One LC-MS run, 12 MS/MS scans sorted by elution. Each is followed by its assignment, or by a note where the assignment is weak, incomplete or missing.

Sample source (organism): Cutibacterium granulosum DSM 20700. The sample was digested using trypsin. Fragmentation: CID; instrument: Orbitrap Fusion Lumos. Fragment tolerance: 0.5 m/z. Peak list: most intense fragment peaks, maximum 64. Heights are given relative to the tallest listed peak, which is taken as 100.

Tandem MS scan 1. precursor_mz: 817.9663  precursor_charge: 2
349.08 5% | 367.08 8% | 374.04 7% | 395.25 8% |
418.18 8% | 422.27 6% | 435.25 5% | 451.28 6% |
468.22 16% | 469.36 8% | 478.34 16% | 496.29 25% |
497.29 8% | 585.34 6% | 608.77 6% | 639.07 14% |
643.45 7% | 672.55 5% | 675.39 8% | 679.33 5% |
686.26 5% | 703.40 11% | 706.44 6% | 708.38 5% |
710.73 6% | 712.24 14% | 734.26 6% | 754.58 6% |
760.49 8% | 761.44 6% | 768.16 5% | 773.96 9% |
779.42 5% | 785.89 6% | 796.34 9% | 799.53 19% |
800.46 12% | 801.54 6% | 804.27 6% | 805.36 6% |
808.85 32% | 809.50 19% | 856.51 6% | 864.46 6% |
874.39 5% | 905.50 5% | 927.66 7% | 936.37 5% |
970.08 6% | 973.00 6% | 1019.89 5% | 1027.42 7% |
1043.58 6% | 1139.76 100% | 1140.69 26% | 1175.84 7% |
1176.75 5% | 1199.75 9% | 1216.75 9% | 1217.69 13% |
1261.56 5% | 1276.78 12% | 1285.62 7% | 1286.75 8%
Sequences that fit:
* TSGLHPDAAVLVVTVR: 0.90
Calculated mass: 1633.9152 Da | Error: +1.8 ppm | Protein match: Formate--tetrahydrofolate ligase (fhs, A0A9X5LTF9) | Precursor neutral mass: 1633.918 Da
Peak assignments: y(8) at 856.51, y(9) at 927.66, y(11) at 1139.76, y(12) at 1276.78, y(12)^2 at 639.07, b(5) at 496.29, b(7) at 708.38, b(8) at 779.42, b(5)-H2O at 478.34, a(5) at 468.22, precursor-H2O^2 at 808.85, b(5) iso1 at 497.29, y(11) iso1 at 1140.69

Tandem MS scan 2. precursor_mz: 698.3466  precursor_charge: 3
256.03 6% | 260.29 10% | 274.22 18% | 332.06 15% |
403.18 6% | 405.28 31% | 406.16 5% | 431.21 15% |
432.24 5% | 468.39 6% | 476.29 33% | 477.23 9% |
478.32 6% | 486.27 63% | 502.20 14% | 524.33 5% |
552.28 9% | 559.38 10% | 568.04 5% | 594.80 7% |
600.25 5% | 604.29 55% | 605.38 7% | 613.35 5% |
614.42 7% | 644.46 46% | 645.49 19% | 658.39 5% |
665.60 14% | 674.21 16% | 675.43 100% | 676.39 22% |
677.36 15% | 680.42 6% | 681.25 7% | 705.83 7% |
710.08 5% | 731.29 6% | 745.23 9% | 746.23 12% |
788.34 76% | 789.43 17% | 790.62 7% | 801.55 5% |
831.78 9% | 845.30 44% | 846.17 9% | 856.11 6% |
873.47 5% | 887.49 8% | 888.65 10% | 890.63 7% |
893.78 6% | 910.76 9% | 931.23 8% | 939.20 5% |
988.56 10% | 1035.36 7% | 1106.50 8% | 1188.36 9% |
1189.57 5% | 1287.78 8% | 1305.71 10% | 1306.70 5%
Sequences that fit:
* TDDVAGDGTTTATVLAQAMVR: 0.99
Calculated mass: 2092.0106 Da | Error: +3.5 ppm | Protein match: Chaperonin GroEL (groEL, U1F8I4) | Precursor neutral mass: 2092.018 Da
Peak assignments: y(2) at 274.22, y(3) at 405.28, y(4) at 476.29, y(5) at 604.29, y(6) at 675.43, y(7) at 788.34, y(8) at 887.49, y(9) at 988.56, y(17)^2 at 831.78, y(19)^2 at 939.20, b(3) at 332.06, b(4) at 431.21, b(5) at 502.20, b(6) at 559.38, b(7) at 674.21, b(8) at 731.29, b(14) at 1305.71, b(15)^2 at 710.08, b(16)^2 at 745.23, b(18)^2 at 845.30, b(19)^2 at 910.76, y(6)-NH3 at 658.39, b(13)-H2O^2 at 594.80, b(14)-H2O^2 at 644.46, a(4) at 403.18, y(3) iso1 at 406.16, b(4) iso1 at 432.24, y(4) iso1 at 477.23, y(5) iso1 at 605.38, y(6) iso1 at 676.39, y(7) iso1 at 789.43, b(14) iso1 at 1306.70

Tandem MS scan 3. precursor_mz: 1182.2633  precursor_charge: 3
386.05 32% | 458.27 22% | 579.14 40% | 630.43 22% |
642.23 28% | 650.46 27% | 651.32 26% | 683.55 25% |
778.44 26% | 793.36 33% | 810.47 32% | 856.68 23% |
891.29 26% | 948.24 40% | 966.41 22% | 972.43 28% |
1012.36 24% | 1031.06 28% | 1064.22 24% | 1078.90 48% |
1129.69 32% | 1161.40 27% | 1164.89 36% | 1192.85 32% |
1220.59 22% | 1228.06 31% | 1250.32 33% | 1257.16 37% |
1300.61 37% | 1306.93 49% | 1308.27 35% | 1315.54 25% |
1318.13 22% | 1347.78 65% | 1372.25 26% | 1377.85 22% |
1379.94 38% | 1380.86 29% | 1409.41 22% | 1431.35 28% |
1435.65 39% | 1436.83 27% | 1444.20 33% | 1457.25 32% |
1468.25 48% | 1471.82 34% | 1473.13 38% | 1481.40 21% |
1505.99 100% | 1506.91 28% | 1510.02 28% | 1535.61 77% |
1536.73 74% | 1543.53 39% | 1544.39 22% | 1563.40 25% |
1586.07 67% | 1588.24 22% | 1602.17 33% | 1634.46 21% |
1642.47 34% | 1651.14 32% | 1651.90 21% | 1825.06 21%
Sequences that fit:
* NM(+15.99)ITGAAQMDGAILVVAATDGPMPQTHEHVLLAR: 0.40
* NMITGAAQMDGAILVVAATDGPM(+15.99)PQTHEHVLLAR: 0.30
* NMITGAAQM(+15.99)DGAILVVAATDGPMPQTHEHVLLAR: 0.15
Protein match: Elongation factor Tu (tuf, U1G9Y4) | Precursor neutral mass: 3543.768 Da
Peak assignments for the first candidate: y(11) at 1300.61, y(23)^2 at 1220.59, y(30)^2 at 1535.61, y(32)^2 at 1642.47, b(16) at 1602.17, b(4)-H2O at 458.27, y(14) or y(31)^2 at 1586.07

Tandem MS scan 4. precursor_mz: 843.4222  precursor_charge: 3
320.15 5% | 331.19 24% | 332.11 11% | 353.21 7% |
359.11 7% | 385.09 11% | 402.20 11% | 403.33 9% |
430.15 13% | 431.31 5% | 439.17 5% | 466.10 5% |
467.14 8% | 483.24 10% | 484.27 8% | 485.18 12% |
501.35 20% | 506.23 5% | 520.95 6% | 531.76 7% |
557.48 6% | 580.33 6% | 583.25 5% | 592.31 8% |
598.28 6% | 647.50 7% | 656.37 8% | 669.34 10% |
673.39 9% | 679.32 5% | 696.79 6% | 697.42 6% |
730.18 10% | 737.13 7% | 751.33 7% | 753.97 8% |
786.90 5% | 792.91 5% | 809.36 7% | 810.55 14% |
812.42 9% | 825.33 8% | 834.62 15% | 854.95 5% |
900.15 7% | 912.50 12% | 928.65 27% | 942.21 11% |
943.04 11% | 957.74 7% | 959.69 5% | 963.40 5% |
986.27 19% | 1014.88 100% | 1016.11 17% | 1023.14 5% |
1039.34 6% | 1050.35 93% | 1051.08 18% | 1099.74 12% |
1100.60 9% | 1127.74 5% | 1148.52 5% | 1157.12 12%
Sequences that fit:
* TNDVAGDGTTTATVLAQAMVHEGLR: 0.90
Calculated mass: 2527.2337 Da | Error: +4.4 ppm | Precursor neutral mass: 2527.245 Da
Peak assignments: y(8) at 912.50, y(17)^2 at 900.15, y(18)^2 at 928.65, y(19)^2 at 986.27, y(20)^2 at 1014.88, y(21)^2 at 1050.35, y(22)^2 at 1099.74, y(23)^2 at 1157.12, b(3) at 331.19, b(4) at 430.15, b(5) at 501.35, b(7) at 673.39, b(8) at 730.18, b(20)^2 at 959.69, b(5)-H2O at 483.24, b(7)-NH3 at 656.37, a(4) at 402.20, b(4) iso1 at 431.31

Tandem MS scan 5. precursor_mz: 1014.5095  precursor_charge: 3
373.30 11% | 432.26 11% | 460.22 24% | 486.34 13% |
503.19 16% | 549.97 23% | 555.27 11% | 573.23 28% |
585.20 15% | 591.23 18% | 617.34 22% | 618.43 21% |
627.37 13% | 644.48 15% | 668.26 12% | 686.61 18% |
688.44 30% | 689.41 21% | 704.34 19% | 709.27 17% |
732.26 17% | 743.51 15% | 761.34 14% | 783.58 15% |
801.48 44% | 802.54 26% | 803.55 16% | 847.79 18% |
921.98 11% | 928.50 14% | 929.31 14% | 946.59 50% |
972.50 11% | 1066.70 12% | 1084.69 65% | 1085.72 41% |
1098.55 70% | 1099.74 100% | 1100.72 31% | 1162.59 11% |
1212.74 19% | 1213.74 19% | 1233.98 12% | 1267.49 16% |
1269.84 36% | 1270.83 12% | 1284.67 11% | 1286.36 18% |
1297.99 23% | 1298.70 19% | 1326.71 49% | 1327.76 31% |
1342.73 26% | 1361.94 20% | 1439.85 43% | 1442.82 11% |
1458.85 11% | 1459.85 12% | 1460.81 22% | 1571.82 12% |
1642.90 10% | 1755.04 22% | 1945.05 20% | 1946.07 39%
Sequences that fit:
* AVGIDLGTTNSC(+57.02)VAVLEGGEPTVIANAEGAR: 0.90
Calculated mass: 3040.5135 Da | Error: -2.3 ppm | Protein match: Chaperone protein DnaK (dnaK, U1FCX6) | Precursor neutral mass: 3040.507 Da
Peak assignments: y(4) at 432.26, y(5) at 503.19, y(6) at 617.34, y(7) at 688.44, y(8) at 801.48, y(11) at 1098.55, y(11)^2 at 549.97, y(13) at 1284.67, b(15) at 1458.85, b(16) at 1571.82, b(20)^2 at 972.50, b(26)^2 at 1269.84, y(5)-NH3 at 486.34, y(16)-H2O^2 or y(8)-H2O at 783.58, y(8) iso1 at 802.54, b(15) iso1 at 1459.85

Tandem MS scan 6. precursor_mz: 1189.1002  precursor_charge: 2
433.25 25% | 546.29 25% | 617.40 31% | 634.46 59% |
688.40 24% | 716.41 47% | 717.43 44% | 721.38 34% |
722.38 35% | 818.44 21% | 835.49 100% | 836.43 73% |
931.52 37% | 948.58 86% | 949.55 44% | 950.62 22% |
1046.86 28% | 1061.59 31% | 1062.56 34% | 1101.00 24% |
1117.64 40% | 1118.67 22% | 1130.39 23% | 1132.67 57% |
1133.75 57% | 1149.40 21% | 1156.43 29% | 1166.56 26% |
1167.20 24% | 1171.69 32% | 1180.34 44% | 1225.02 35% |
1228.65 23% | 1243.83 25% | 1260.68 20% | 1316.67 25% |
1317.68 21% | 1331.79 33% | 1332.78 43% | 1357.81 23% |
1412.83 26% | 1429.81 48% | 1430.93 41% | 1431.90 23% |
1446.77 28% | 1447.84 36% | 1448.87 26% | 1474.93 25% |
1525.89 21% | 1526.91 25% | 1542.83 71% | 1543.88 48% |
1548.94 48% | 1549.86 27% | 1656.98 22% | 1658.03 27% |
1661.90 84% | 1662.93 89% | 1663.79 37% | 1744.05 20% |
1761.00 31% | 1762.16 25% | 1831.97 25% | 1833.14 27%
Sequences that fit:
* GVEFIAVNTDAQALLNSSDADVK: 0.99
Calculated mass: 2376.1809 Da | Error: +2.1 ppm | Protein match: Cell division protein FtsZ (ftsZ, A0A9X5R4T2) | Precursor neutral mass: 2376.186 Da
Peak assignments: y(6) at 634.46, y(7) at 721.38, y(8) at 835.49, y(9) at 948.58, y(10) at 1061.59, y(11) at 1132.67, y(12) at 1260.68, y(13) at 1331.79, y(14) at 1446.77, y(16) at 1661.90, y(17) at 1761.00, y(18) at 1831.97, y(20)^2 at 1046.86, b(4) at 433.25, b(5) at 546.29, b(6) at 617.40, b(7) at 716.41, b(9) at 931.52, b(11) at 1117.64, b(13) at 1316.67, b(14) at 1429.81, b(15) at 1542.83, b(16) at 1656.98, b(17) at 1744.05, y(8)-NH3 at 818.44, b(12)-NH3 at 1228.65, b(14)-NH3 at 1412.83, b(15)-NH3 at 1525.89, a(7) at 688.40, precursor-H2O^2 at 1180.34, y(9) iso1 at 949.55, b(11) iso1 at 1118.67, b(13) iso1 at 1317.68, b(14) iso1 at 1430.93, b(15)-NH3 iso1 at 1526.91, b(15) iso1 at 1543.88, b(16) iso1 at 1658.03, y(16) iso1 at 1662.93, y(17) iso1 at 1762.16, y(18) iso1 at 1833.14

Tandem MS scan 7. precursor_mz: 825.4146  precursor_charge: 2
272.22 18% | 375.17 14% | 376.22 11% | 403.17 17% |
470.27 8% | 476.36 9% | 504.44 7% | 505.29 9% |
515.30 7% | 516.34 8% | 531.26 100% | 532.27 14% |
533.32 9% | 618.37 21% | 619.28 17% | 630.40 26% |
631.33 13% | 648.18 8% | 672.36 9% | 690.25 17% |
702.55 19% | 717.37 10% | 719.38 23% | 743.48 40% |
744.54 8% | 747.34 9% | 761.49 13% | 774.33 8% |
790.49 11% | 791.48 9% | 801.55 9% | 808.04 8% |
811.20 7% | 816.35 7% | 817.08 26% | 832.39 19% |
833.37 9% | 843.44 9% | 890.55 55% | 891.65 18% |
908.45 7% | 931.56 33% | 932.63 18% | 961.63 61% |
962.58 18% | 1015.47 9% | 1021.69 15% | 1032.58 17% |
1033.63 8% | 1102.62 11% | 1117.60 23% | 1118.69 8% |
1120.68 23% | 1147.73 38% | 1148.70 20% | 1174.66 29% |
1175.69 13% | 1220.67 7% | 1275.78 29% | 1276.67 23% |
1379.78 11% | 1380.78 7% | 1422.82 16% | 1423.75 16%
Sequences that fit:
* NLFTGWVDVDLNEK: 0.99
Calculated mass: 1648.8097 Da | Error: +3.0 ppm | Precursor neutral mass: 1648.815 Da
Peak assignments: y(5) at 618.37, y(6) at 717.37, y(7) at 832.39, y(8) at 931.56, y(9) at 1117.60, y(10) at 1174.66, y(11) at 1275.78, y(12) at 1422.82, b(3) at 375.17, b(4) at 476.36, b(5) at 533.32, b(6) at 719.38, b(9) at 1032.58, b(10) at 1147.73, b(5)-H2O at 515.30, b(5)-NH3 at 516.34, b(7)-NH3 at 801.55, b(9)-NH3 at 1015.47, a(5) at 505.29, a(7) at 790.49, precursor-H2O^2 at 816.35, y(7) iso1 at 833.37, y(8) iso1 at 932.63, b(9) iso1 at 1033.63, y(9) iso1 at 1118.69, b(10) iso1 at 1148.70, y(10) iso1 at 1175.69, y(11) iso1 at 1276.67, y(12) iso1 at 1423.75

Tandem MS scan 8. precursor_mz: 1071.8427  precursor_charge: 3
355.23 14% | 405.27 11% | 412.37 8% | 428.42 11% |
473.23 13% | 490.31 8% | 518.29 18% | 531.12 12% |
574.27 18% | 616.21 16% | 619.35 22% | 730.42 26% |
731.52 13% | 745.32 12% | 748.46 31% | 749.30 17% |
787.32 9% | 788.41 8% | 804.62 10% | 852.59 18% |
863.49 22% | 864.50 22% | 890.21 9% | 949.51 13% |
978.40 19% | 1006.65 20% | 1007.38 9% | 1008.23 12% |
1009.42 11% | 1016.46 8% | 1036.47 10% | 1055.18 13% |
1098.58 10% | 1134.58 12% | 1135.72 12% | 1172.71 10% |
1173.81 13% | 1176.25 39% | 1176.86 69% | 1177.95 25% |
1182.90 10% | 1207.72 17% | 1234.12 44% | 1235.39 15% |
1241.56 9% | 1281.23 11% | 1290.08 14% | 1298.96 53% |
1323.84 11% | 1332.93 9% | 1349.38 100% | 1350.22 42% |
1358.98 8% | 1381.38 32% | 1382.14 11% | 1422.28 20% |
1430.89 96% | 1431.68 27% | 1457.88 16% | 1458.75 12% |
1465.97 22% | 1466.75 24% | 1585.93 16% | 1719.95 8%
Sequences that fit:
* GILAYTEDPIVSTDIMGDSHSSIFDATETK: 0.90
Calculated mass: 3212.5071 Da | Error: -0.3 ppm | Protein match: Glyceraldehyde-3-phosphate dehydrogenase (H641_06730, U1EWK7) | Precursor neutral mass: 3212.506 Da
Peak assignments: y(10) at 1098.58, y(11) at 1235.39, y(18)^2 at 978.40, y(22)^2 at 1176.25, y(27)^2 at 1465.97, b(4) at 355.23, b(5) at 518.29, b(6) at 619.35, b(7) at 748.46, b(8) at 863.49, b(11) at 1172.71, b(16) at 1719.95, y(15)-H2O^2 at 804.62, b(7)-H2O at 730.42, a(5) at 490.31, b(7)-H2O iso1 at 731.52, b(7) iso1 at 749.30

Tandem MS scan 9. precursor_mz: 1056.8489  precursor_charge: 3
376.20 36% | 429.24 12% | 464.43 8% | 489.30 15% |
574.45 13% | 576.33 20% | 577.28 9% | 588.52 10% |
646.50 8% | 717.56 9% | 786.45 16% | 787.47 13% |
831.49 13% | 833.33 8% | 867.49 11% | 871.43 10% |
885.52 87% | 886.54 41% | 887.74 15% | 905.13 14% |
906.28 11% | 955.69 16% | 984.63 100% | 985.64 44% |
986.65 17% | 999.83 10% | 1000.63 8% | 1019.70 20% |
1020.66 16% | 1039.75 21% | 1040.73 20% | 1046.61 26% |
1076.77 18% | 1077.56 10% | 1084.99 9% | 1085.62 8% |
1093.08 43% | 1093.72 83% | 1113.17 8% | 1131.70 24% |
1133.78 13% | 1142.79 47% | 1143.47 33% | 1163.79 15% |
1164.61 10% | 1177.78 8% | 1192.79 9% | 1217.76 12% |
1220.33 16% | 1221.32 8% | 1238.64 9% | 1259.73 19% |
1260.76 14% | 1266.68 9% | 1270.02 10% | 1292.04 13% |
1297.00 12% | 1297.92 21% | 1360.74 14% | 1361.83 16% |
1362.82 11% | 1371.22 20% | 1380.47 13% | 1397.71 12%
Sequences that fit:
* LDAEFPLVVFQTGSGTQSNMNTNEVISNR: 0.99
Calculated mass: 3167.5193 Da | Error: +1.7 ppm | Protein match: Fumarate hydratase class II (fumC, U1FE75) | Precursor neutral mass: 3167.525 Da
Peak assignments: y(3) at 376.20, y(4) at 489.30, y(5) at 588.52, y(6) at 717.56, y(7) at 831.49, y(9) at 1046.61, y(11)^2 at 646.50, y(15)^2 at 833.33, y(17)^2 at 905.13, y(18)^2 at 955.69, y(19)^2 at 1019.70, y(20)^2 at 1093.08, y(21)^2 at 1142.79, b(4) at 429.24, b(5) at 576.33, b(7) at 786.45, b(8) at 885.52, b(9) at 984.63, b(10) at 1131.70, b(11) at 1259.73, b(12) at 1360.74, b(23)-H2O^2 at 1217.76, b(8)-H2O or y(16)-H2O^2 at 867.49, b(5) iso1 at 577.28, b(8) iso1 at 886.54, b(9) iso1 at 985.64, b(11) iso1 at 1260.76

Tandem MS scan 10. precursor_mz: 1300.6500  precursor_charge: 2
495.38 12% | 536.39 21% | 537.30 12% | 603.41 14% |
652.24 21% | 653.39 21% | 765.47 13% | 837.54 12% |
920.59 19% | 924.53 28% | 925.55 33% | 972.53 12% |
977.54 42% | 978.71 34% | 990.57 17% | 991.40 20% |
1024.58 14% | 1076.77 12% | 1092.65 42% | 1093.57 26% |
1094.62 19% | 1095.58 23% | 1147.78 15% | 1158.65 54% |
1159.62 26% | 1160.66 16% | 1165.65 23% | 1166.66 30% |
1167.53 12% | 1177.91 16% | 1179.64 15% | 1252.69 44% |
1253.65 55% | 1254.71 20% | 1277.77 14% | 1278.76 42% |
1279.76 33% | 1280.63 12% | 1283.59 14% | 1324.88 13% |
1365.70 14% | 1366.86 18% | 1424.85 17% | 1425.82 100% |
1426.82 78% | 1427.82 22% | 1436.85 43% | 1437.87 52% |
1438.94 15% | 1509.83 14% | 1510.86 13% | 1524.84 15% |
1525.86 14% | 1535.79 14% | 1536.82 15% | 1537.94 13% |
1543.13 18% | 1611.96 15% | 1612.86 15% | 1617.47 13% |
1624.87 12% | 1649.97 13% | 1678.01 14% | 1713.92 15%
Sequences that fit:
* AYAAAIEQATSVFWNGPMGVFEIK: 0.90
Calculated mass: 2599.2781 Da | Error: +2.8 ppm | Protein match: Phosphoglycerate kinase (pgk, U1F9C7) | Precursor neutral mass: 2599.285 Da
Peak assignments: y(4) at 536.39, y(8) at 920.59, y(9) at 977.54, y(11) at 1277.77, y(12) at 1424.85, b(10) at 990.57, b(14) at 1509.83, b(10)-H2O at 972.53, b(12)-H2O at 1158.65, b(12)-H2O iso1 at 1159.62, b(14) iso1 at 1510.86

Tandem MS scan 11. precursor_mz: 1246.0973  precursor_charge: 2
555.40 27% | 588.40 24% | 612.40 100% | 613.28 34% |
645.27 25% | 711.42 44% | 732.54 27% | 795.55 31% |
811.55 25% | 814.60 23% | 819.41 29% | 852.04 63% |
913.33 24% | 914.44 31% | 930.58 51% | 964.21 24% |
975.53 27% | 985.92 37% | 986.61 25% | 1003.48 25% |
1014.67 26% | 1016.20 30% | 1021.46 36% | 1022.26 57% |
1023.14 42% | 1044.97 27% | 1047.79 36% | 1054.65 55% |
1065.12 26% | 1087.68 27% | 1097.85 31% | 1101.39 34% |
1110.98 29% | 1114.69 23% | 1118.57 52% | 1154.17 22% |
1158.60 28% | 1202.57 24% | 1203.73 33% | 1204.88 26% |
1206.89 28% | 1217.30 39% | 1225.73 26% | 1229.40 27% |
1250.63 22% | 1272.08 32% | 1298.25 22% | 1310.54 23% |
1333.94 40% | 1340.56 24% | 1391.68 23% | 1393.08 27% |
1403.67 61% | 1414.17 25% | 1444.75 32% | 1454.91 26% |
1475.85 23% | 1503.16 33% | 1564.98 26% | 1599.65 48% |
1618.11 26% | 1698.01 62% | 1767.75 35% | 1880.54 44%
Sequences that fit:
* WTQSILDLMDAVDEYVPQPDR: 0.90
Calculated mass: 2490.1737 Da | Error: +2.6 ppm | Protein match: Elongation factor Tu (tuf, U1G9Y4) | Precursor neutral mass: 2490.180 Da
Peak assignments: y(5) at 612.40, y(6) at 711.42, y(8) at 1003.48, y(9) at 1118.57, y(12) at 1403.67, b(10) at 1203.73, a(5) at 588.40, y(5) iso1 at 613.28, b(10) iso1 at 1204.88

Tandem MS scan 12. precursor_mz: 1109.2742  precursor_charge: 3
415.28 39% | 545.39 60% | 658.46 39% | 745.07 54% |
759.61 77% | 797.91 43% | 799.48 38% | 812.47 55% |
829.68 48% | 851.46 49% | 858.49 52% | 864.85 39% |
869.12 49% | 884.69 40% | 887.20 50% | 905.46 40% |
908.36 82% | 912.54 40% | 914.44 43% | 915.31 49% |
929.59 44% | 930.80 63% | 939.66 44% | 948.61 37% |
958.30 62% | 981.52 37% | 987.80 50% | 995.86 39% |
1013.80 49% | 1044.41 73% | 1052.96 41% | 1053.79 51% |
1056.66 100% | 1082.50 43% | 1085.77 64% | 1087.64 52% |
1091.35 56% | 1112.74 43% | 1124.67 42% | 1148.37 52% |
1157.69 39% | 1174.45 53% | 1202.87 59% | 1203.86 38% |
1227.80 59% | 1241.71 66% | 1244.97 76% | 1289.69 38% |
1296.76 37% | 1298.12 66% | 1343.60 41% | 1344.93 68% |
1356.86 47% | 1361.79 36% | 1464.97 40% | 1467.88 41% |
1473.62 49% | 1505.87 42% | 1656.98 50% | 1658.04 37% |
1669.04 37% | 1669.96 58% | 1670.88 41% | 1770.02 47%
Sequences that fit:
* AMLADIAILTGGQVISEEVGLSLDAVTLDLLGK: 0.90
Calculated mass: 3324.8102 Da | Error: -2.8 ppm | Protein match: Chaperonin GroEL (groEL, U1F8I4) | Precursor neutral mass: 3324.801 Da
Peak assignments: y(5) at 545.39, y(6) at 658.46, y(7) at 759.61, y(8) at 858.49, y(9) at 929.59, y(10) at 1044.41, y(11) at 1157.69, y(12) at 1244.97, b(8) at 799.48, b(9) at 912.54, b(10) at 1013.80, b(15) at 1467.88